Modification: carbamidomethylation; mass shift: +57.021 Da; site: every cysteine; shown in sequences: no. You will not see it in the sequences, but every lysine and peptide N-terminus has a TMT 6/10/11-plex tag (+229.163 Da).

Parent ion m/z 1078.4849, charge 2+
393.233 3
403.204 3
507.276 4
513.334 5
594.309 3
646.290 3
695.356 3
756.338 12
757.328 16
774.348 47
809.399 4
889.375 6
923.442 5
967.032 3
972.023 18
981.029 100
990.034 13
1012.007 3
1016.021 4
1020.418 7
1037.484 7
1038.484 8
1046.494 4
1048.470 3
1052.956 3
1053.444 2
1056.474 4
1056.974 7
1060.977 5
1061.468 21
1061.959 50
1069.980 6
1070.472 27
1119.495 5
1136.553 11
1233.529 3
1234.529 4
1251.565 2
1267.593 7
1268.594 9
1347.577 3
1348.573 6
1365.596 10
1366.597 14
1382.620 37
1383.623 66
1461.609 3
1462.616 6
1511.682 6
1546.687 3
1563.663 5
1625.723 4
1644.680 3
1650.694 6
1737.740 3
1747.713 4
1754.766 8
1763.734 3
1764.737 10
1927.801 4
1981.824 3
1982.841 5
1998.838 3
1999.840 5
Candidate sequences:
  YNSTNNNVMDQNENNR (99%)
Modifications: only the fixed ones | Elemental formula: C82[13C]4H135N28[15N]O34S | Bond coverage: 12 of 15 | Organism: Plasmodium falciparum | Stretches of unproven order: N12-E13, N14-R16
Annotation:
393.233 3 b1
403.204 3 y3
507.276 4 b2
513.334 5 unassigned
594.309 3 b3
646.290 3 y5
695.356 3 b4
756.338 12 y6-H2O
757.328 16 y6-NH3
774.348 47 y6
809.399 4 b5
889.375 6 y7
923.442 5 b6
967.032 3 unassigned
972.023 18 unassigned
981.029 100 unassigned
990.034 13 unassigned
1012.007 3 unassigned
1016.021 4 unassigned
1020.418 7 y8
1037.484 7 b7
1038.484 8 b7+i
1046.494 4 unassigned
1048.470 3 unassigned
1052.956 3 unassigned
1053.444 2 unassigned
1056.474 4 unassigned
1056.974 7 unassigned
1060.977 5 unassigned
1061.468 21 unassigned
1061.959 50 unassigned
1069.980 6 precursor-NH3(2+)
1070.472 27 unassigned
1119.495 5 unassigned
1136.553 11 b8
1233.529 3 y10
1234.529 4 y10+i
1251.565 2 unassigned
1267.593 7 b9
1268.594 9 b9+i
1347.577 3 y11
1348.573 6 unassigned
1365.596 10 b10-NH3
1366.597 14 b10-NH3+i
1382.620 37 b10
1383.623 66 unassigned
1461.609 3 y12
1462.616 6 unassigned
1511.682 6 unassigned
1546.687 3 unassigned
1563.663 5 unassigned
1625.723 4 unassigned
1644.680 3 unassigned
1650.694 6 unassigned
1737.740 3 unassigned
1747.713 4 unassigned
1754.766 8 unassigned
1763.734 3 y15
1764.737 10 unassigned
1927.801 4 unassigned
1981.824 3 unassigned
1982.841 5 unassigned
1998.838 3 unassigned
1999.840 5 unassigned

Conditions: Origin (species): Plasmodium falciparum 3D7. Sample conditions: strain: 3D7 DiCre PP7-HA:loxP; material: schizonts (saponin-lysed parasite pellet); medium: RPMI 1640 with Albumax II in human erythrocytes; extract: SMOAC phosphopeptide enrichment, basic reversed-phase fractionation; tmt channels: vehicle (DMSO) vs rapamycin-induced PP7 disruption, 5 each; fraction: fraction 4. The protease here was trypsin. Fragment spectra were generated by CID and measured on Orbitrap Eclipse.